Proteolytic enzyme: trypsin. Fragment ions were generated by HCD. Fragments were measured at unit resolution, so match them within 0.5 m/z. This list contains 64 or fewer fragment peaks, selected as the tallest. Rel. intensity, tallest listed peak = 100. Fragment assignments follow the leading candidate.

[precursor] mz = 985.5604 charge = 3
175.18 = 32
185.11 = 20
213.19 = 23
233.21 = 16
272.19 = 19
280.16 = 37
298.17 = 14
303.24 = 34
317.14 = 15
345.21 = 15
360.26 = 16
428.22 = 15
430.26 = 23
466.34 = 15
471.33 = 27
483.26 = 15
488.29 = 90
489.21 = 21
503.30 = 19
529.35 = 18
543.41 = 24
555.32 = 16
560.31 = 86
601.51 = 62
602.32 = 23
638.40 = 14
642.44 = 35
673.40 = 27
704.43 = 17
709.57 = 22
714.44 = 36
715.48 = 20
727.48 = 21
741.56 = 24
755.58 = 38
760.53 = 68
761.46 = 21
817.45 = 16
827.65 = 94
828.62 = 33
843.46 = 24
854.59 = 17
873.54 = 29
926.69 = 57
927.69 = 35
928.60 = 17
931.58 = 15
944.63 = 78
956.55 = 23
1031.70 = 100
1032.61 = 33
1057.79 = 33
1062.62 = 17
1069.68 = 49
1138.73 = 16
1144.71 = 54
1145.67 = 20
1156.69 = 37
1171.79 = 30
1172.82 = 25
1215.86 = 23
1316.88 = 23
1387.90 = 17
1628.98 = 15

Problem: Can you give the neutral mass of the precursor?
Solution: Using (m/z − 1.00728) × 3, the mass is 2953.659 Da.

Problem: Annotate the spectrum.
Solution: 175.18 y1, 488.29 y4, 601.51 y5, 714.44 y6, 827.65 y7, 926.69 y8, 1057.79 y9, 1171.79 y10, 1628.98 y14, 213.19 b2, 529.35 b5, 642.44 b6, 755.58 b7, 854.59 b8, 471.33 y4-NH3, 272.19 a3, 489.21 y4 M+1, 602.32 y5 M+1, 715.48 y6 M+1, 828.62 y7 M+1, 927.69 y8 M+1, 1172.82 y10 M+1

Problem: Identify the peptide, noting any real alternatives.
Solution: VISTQILVLPYVSQELNMVILLPSER, confident, 99%